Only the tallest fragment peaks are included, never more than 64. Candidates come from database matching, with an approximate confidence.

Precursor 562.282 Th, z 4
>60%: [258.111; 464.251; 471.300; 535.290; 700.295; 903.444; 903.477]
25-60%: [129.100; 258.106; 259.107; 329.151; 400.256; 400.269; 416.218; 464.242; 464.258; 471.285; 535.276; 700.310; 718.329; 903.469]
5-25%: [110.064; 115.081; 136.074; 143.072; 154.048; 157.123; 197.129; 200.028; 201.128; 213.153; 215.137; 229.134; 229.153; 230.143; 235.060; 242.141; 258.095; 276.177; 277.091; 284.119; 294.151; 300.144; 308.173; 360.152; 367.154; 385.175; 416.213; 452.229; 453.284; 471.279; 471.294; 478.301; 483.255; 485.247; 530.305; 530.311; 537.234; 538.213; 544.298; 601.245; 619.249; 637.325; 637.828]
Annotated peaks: 416.21 y4, 903.47 y8, 452.23 y8(2+), 544.30 y10(2+), 637.33 y12(2+), 619.25 b6, 535.29 y10-18(2+), 700.30 b7-18, 637.83 y12(2+) M+1
Shortlist:
- SM[Oxidation]PASEVLAAGEALPDFKPDGK - tentative
Neutral mass: 2245.099 Da

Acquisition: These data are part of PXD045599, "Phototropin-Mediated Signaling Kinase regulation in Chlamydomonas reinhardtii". Sample: Chlamydomonas reinhardtii. Phosphoproteomics of Chlamydomonas reinhardtii wild type and phototropin mutant cells to find kinases in the phototropin signaling pathway. Cells were dark acclimated and then exposed to blue light. Digestion was done with trypsin. Instrument for these spectra: TripleTOF 5600.